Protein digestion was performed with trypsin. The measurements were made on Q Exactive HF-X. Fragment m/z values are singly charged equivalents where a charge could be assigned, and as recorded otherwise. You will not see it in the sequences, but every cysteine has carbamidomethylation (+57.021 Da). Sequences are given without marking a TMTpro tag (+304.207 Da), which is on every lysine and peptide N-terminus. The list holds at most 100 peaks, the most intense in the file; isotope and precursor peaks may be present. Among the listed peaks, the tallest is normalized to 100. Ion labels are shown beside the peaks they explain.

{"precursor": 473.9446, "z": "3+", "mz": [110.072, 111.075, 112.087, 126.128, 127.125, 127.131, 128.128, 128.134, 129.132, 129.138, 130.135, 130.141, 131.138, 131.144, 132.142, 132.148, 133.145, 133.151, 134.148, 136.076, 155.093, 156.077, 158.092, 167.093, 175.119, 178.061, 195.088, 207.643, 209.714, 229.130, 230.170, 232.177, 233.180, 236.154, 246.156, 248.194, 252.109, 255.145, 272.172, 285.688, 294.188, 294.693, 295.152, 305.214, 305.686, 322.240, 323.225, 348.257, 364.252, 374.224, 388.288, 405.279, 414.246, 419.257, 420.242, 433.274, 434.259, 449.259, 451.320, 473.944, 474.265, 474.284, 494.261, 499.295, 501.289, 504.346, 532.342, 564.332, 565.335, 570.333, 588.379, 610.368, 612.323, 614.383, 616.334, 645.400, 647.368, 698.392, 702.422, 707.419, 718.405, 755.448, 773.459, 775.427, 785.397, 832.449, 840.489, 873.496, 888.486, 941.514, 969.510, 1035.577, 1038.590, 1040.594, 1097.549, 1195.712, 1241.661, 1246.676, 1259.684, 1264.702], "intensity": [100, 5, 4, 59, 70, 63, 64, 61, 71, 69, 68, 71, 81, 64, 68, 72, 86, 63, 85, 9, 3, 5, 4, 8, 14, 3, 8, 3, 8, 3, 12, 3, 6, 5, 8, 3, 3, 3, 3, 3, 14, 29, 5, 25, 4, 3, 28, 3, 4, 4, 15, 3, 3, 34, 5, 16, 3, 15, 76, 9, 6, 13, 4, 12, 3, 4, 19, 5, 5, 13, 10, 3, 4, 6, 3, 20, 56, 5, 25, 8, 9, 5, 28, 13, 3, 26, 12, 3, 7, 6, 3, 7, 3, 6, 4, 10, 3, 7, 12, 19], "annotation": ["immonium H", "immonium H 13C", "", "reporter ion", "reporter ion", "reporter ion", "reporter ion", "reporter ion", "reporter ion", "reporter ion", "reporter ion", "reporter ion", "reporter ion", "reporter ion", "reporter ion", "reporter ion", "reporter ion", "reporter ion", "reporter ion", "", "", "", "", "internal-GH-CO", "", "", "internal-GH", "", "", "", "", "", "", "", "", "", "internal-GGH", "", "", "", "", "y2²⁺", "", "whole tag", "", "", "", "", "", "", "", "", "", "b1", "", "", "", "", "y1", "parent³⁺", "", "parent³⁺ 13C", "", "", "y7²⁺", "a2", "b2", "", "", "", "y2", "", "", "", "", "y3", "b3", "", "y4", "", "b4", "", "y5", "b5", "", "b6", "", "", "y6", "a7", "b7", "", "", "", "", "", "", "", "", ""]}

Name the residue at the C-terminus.
K (lysine).

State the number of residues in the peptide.
8 residues in total.

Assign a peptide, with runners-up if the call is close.
NIN[Deamidated]AGGHK
Confidence: 99%
Other candidates: -

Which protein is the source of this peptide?
Non-selective voltage-gated ion channel VDAC1 (VDAC1, A0A9F2W7P8), residues 309 to 316 (other genes whose proteins hold it: 1).

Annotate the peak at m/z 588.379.
The ion at m/z 588.379 is y2, corresponding to the last 2 residues (HK), charge 1+.